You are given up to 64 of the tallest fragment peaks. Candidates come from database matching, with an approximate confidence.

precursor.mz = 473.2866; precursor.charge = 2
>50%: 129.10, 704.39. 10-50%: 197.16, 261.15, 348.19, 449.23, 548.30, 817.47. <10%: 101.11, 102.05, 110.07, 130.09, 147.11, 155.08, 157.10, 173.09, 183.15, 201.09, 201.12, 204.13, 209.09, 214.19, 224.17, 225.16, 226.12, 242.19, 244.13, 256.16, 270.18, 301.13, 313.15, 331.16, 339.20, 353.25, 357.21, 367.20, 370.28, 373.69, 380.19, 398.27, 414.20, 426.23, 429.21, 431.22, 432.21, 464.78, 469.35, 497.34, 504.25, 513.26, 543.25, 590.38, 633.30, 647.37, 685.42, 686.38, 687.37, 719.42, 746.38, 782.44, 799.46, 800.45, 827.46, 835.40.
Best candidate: KK[+42.0106]VVTGSGK
Reliability: favoured
Could also be: KK[+42.0106]VVTSGGK (outside chance)
Fragment matches (best match): {"y1-H2O": 129.10, "y8": 817.47, "y5": 449.23, "y6": 548.30, "y4": 348.19, "y1": 147.11, "prec-NH3²⁺": 464.78, "y1-NH3": 130.09, "y8-NH3": 800.45, "a1": 101.11, "a3": 370.28, "y7": 647.37, "internal VVTG": 357.21, "b8": 799.46, "a4": 469.35, "y5-NH3": 432.21, "b4": 497.34, "b3": 398.27, "y4-NH3": 331.16, "y5-H2O": 431.22, "y2": 204.13, "b8-NH3": 782.44}

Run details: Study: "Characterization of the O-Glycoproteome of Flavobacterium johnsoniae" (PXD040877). The sample analysed here came from Flavobacterium johnsoniae UW101. Conditions of this sample: strain: UW101; material: soluble fraction; extract: SDS-PAGE gel bands, trypsin digest. For digestion, trypsin was used. Analysis was carried out on Orbitrap Fusion Lumos.